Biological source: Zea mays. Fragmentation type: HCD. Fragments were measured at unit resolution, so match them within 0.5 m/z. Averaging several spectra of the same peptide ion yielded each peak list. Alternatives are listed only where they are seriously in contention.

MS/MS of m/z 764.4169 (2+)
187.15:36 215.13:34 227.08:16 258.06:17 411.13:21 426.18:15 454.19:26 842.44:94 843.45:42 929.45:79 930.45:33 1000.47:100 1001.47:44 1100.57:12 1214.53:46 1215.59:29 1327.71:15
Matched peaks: 842.44 (y(8)); 929.45 (y(9) +S); 1000.47 (y(10) +A); 1214.53 (y(12) +DV); 1327.71 (y(13) +I); 258.06 (y(2)-H2O); 411.13 (b(4)-H2O); 843.45 (y(8) isotope); 930.45 (y(9) isotope); 1001.47 (y(10) isotope); 1215.59 (y(12) isotope)
Matches:
#1 VTIDVASPEAGVIEK | 0.90
Theoretical neutral mass: 1526.8192 Da | Share of listed intensity explained: 79% | Backbone bonds with an ion: 5 of 14 | Residues the ladder does not order: V1-T2, D4-V5, P8-K15